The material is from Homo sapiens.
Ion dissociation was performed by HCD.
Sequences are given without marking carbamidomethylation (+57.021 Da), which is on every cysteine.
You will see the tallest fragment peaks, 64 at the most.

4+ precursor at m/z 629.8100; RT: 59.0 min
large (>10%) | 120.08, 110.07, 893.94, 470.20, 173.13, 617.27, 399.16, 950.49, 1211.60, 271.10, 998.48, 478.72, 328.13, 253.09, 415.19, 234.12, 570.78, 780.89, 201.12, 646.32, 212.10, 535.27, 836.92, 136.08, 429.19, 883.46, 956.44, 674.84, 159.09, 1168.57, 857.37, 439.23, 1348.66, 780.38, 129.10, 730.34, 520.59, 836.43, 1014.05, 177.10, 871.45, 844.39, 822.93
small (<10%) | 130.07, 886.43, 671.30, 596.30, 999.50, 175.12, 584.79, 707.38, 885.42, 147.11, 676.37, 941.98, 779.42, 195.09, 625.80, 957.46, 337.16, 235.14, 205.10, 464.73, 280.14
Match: DHDRFWVLAAHPNLNLFAAGHD
Confidence: 99%
Calculated monoisotopic mass: 2515.2145 Da
Precursor error: -1.4 ppm
Bonds covered: 15 of 21
Species: Homo sapiens
Annotation: 120.08 is immonium F, 110.07 is immonium H, 893.94 is b15^2+, 470.20 is y5, 617.27 is y6, 399.16 is y4, 950.49 is b16^2+, 1211.60 is b10, 271.10 is y2, 478.72 is b7^2+, 328.13 is y3, 253.09 is b2, 570.78 is b9^2+, 780.89 is b13^2+ isotope, 212.10 is int(PN), 535.27 is b8^2+, 836.92 is b14^2+, 429.19 is b6^2+, 956.44 is b7, 674.84 is b11^2+, 159.09 is immonium W, 1168.57 is y11, 857.37 is b6, 439.23 is int(PNLN), 1348.66 is b11, 780.38 is b13^2+, 730.34 is y7, 520.59 is b13^3+, 844.39 is y8, 596.30 is b15^3+, 584.79 is y11^2+, 885.42 is b15-NH3^2+, 941.98 is b16-NH3^2+, 195.09 is int(GH), 337.16 is int(AAGH), 280.14 is int(AAH)